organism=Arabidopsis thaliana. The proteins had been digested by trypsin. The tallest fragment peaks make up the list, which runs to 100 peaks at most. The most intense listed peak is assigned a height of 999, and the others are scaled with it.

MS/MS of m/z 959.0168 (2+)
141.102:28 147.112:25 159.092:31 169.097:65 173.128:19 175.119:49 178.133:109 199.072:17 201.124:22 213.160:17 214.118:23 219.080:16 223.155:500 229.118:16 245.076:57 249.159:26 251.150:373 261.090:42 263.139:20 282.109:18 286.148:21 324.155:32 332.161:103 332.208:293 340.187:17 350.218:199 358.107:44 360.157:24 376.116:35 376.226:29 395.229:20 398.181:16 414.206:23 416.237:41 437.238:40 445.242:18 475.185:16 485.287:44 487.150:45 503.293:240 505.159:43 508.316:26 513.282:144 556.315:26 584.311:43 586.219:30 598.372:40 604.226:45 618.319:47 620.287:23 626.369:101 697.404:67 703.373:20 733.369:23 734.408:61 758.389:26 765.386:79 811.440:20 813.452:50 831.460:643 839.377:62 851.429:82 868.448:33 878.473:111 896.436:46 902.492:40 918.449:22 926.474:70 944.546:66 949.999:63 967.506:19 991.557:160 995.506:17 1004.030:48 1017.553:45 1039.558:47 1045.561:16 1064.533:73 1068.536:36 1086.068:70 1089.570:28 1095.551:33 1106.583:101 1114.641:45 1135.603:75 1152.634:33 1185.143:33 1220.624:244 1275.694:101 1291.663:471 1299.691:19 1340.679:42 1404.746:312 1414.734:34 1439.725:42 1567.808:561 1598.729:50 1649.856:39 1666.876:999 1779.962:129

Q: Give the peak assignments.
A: 175.119 [y1], 503.293 [y4], 618.319 [y5], 765.386 [y6], 878.473 [y7], 991.557 [y8], 1106.583 [y9], 1220.624 [y10], 1291.663 [y11], 1404.746 [y12], 1567.808 [y13], 1666.876 [y14], 1779.962 [y15], 251.150 [b2], 350.218 [b3], 513.282 [b4], 626.369 [b5], 697.404 [b6], 811.440 [b7], 926.474 [b8], 1039.558 [b9], 1152.634 [b10], 1414.734 [b12], 286.148 [y2-NH3], 485.287 [y4-H2O], 1649.856 [y14-NH3], 332.208 [b3-H2O], 1135.603 [b10-NH3], 223.155 [a2], 598.372 [a5], 173.128 [int. SL-CO], 201.124 [int. SL], 213.160 [int. IV], 229.118 [int. DI], 263.139 [int. VY], 376.226 [int. IVY]

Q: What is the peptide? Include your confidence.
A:
* HIVYLANDILFDSLQR: 99%

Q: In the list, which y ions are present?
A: y1, y4, y5, y6, y7, y8, y9, y10, y11, y12, y13, y14 and y15.

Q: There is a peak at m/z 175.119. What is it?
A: m/z: 175.119 | Ion: y1 | Description: the last residue (R), charge 1+

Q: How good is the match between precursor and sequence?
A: We calculate m/z 959.0151, so the error is +1.8 ppm.

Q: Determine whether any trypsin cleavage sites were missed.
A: The peptide contains none.